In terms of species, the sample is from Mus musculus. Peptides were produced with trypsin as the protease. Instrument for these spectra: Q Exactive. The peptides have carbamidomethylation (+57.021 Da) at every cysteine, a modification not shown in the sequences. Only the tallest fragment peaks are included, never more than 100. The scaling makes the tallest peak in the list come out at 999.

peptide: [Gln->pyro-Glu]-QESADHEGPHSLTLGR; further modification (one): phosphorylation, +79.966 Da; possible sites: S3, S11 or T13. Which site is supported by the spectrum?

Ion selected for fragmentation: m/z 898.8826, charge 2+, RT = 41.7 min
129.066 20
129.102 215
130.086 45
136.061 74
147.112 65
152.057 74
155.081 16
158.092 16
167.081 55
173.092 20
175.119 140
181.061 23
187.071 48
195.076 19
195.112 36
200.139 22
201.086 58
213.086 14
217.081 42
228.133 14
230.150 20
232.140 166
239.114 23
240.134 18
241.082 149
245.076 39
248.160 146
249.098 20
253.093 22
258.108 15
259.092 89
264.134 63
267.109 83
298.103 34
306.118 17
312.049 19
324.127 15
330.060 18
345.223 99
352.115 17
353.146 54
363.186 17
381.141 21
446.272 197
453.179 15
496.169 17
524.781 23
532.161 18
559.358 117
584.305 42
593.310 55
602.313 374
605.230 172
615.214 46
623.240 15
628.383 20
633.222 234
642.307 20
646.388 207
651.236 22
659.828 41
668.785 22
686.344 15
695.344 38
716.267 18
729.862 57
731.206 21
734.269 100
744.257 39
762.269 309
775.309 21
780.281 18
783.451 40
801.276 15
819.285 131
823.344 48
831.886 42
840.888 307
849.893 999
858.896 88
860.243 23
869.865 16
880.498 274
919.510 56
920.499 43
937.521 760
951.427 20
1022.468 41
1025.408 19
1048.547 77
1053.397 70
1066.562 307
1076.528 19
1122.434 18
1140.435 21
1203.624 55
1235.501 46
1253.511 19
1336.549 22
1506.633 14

S3 fits y11²⁺ at 602.313, y9 at 937.521 and y10 at 1066.562; the alternative, S11, fails to. Looking at y11²⁺ at 602.313, y9 at 937.521 and y10 at 1066.562, the match is with S3, not with T13. The modification lies on S3, hence [Gln->pyro-Glu]-QES[Phospho]ADHEGPHSLTLGR.

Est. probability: 99%
What each peak is:
  155.081 internal GP
  158.092 y1-NH3
  175.119 y1
  187.071 internal AD
  213.086 a2
  232.140 y2
  239.114 internal HE-CO
  241.082 b2
  249.098 internal HE-H2O
  253.093 internal DH
  267.109 internal HE
  345.223 y3
  381.141 b4-H3PO4
  446.272 y4
  496.169 b5-H3PO4
  524.781 y10-H2O²⁺
  559.358 y5
  593.310 y11-H2O²⁺
  602.313 y11²⁺
  628.383 y6-H2O
  633.222 b6-H3PO4
  646.388 y6
  659.828 y12²⁺
  686.344 y13-H2O²⁺
  695.344 y13²⁺
  729.862 y14-H3PO4²⁺
  731.206 b6
  762.269 b7-H3PO4
  783.451 y7
  819.285 b8-H3PO4
  849.893 precursor-H3PO4²⁺
  860.243 b7
  880.498 y8
  919.510 y9-H2O
  920.499 y9-NH3
  937.521 y9
  1048.547 y10-H2O
  1053.397 b10-H3PO4
  1066.562 y10
  1140.435 b11-H3PO4
  1203.624 y11
  1253.511 b12-H3PO4